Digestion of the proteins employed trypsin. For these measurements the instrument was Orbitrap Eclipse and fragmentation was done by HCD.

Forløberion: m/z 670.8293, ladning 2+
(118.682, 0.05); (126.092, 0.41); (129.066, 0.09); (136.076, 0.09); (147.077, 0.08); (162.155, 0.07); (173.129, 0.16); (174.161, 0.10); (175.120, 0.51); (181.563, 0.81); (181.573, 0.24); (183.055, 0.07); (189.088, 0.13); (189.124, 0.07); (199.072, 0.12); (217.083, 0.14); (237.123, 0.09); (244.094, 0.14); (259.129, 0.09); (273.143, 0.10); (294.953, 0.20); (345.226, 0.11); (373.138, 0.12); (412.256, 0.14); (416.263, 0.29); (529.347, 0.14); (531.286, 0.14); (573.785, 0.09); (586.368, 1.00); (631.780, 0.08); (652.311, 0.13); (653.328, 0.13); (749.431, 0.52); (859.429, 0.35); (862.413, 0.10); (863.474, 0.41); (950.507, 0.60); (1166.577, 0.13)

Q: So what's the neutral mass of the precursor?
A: It is 1339.644 Da, since (m/z − 1.00728) × 2 gives that value.

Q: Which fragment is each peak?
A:
175.120	y1
345.226	y2
416.263	y3
529.347	y4
586.368	y5
749.431	y6
863.474	y7
950.507	y8
1166.577	y10
244.094	b3-H2O
373.138	b4-H2O
147.077	a2
189.088	int SE-CO
199.072	int SE-H2O
217.083	int SE
412.256	int GLAK(+42.01)
126.092	K(ac)-NH3 immonium
136.076	Y immonium

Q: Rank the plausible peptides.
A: SSSESNYGLAK(+42.01)R
Probability: 99%
Other candidates: none close

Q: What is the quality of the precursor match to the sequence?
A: The calculated m/z comes out at 670.8257, for an error of +5.4 ppm.